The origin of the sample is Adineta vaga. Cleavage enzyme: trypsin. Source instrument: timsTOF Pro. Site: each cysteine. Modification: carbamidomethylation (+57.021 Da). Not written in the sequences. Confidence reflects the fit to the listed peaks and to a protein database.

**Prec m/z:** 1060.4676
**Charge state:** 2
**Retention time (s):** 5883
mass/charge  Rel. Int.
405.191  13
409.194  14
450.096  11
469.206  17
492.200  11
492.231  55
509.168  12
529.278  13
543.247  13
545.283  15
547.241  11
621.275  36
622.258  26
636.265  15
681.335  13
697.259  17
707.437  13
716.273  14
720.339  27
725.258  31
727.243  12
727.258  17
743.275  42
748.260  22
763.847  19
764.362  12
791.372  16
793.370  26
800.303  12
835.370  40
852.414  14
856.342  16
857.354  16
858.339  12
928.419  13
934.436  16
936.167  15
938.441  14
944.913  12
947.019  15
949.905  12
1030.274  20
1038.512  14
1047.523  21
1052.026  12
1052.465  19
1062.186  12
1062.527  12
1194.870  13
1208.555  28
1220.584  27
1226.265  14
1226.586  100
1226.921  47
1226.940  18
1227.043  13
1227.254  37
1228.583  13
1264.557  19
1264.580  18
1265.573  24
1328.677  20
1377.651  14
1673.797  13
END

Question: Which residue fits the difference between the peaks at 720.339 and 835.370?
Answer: Spacing 115.031 -> aspartate (D), residue mass 115.027.

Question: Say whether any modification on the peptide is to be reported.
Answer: Modifications to report: none.

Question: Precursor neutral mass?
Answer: From (m/z − 1.00728) × 2 we get 2118.921 Da.

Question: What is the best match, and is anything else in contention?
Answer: {"DMFDSFIGCIVDVESEEK": "confident, 99%"}

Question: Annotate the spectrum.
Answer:
m/z 492.231: y4
m/z 743.275: b6
m/z 835.370: y7
m/z 621.275: y5
m/z 725.258: b6-H2O
m/z 720.339: y6
m/z 1265.573: y11 M+1
m/z 1047.523: y9
m/z 1264.580: y11
m/z 934.436: y8
m/z 856.342: b7
m/z 1377.651: y12
m/z 928.419: y16-H2O++
m/z 405.191: y3
m/z 509.168: b4

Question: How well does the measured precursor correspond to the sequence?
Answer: Error +3.8 ppm vs. calculated m/z 1060.4636.

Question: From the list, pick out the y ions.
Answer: y3, y4, y5, y6, y7, y8, y9, y11 and y12.

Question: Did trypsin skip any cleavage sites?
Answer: Count: 0.

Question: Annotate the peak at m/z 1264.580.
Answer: m/z 1264.580 represents y11, namely the last 11 residues (GCIVDVESEEK), charge 1+.